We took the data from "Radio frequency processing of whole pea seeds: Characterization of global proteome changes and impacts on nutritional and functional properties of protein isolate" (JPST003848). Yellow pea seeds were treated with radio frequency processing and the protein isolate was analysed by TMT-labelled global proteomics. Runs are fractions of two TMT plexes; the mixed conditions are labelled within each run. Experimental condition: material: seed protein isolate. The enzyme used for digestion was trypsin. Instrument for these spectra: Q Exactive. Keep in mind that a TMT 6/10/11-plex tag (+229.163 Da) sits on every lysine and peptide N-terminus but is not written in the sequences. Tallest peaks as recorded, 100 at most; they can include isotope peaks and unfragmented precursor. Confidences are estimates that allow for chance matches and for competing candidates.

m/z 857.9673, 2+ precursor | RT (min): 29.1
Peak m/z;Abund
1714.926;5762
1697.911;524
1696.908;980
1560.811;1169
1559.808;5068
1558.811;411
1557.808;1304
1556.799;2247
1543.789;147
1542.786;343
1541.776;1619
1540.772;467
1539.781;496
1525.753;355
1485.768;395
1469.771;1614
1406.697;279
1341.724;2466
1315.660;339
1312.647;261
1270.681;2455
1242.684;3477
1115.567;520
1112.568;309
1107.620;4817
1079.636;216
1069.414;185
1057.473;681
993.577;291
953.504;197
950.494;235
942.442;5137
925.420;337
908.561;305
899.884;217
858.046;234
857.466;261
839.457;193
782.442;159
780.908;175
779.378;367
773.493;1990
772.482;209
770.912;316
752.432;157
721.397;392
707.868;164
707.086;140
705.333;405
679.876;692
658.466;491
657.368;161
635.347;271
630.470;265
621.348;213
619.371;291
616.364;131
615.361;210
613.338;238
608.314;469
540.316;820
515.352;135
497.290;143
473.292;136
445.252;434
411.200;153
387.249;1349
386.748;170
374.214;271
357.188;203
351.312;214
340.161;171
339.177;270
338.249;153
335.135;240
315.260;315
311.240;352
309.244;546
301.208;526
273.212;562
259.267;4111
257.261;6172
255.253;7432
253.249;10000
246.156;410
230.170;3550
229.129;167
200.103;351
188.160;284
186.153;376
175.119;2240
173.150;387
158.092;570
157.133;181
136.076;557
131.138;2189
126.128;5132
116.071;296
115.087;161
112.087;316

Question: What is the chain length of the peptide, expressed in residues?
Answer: Its length is 11 residues.

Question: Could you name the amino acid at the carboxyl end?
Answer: R, arginine.

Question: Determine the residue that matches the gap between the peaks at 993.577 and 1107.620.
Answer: Observed 114.043, residue mass 114.043, matched to asparagine (N).

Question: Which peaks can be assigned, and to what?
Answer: 175.119 is y1; 246.156 is y2; 374.214 is y3; 445.252 is y4; 608.314 is y5; 779.378 is y7; 942.442 is y8; 1057.473 is y9; 707.868 is y10 2+; 301.208 is b1; 658.466 is b2; 773.493 is b3; 993.577 is b5; 497.290 is b5 2+; 1107.620 is b6; 1270.681 is b7; 1341.724 is b8; 1469.771 is b9; 770.912 is b10 2+; 158.092 is y1-NH3; 229.129 is y2-NH3; 357.188 is y3-NH3; 705.333 is y6-NH3; 925.420 is y8-NH3; 273.212 is a1; 630.470 is a2; 1242.684 is a7; 1714.926 is prec; 335.135 is internal YGN; 112.087 is imm. R-NH3; 136.076 is imm. Y; 230.170 is cleaved tag; 126.128 is tag reporter; 131.138 is tag reporter

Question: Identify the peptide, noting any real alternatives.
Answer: AKDYGNYAQAR
Reliability: 99%